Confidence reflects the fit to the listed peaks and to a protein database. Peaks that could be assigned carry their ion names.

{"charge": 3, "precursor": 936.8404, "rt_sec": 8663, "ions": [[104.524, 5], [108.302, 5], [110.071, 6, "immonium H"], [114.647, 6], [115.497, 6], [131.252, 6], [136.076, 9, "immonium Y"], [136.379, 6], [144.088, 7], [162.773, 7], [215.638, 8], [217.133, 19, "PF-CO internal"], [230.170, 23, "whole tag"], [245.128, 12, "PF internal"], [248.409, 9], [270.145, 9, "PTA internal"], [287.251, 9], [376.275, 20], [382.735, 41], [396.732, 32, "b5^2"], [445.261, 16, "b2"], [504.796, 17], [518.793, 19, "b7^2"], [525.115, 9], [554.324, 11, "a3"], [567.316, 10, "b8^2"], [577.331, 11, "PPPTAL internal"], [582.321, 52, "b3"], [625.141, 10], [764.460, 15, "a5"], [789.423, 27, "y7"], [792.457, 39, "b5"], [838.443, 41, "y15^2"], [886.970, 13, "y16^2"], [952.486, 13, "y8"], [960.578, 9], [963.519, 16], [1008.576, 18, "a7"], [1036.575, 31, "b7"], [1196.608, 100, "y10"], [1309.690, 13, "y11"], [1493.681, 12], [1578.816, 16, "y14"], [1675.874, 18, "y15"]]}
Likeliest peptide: (tmt)-QSHPLPFPPPTALPFYPASVYPR
Assignment confidence: probable, 90%
Modified residues: a TMT 6/10/11-plex tag on the N-terminus; Chemical formula: C134[13C]4H199N30[15N]O32; Calculated monoisotopic mass: 2807.5002 Da; Mass error: -0.3 ppm; Intensity explained: 73%; Cleavages seen: 10 of 22; Protein match: Family with sequence similarity 120A (FAM120A, A0ABI7WZ86); Location: 848-870; Taxon: Felis catus

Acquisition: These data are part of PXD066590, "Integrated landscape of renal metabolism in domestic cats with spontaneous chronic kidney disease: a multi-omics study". Taxonomy: Felis catus. Sample conditions: material: kidney medulla. Protein cleavage by trypsin. Note that the instrument was Orbitrap Fusion Lumos.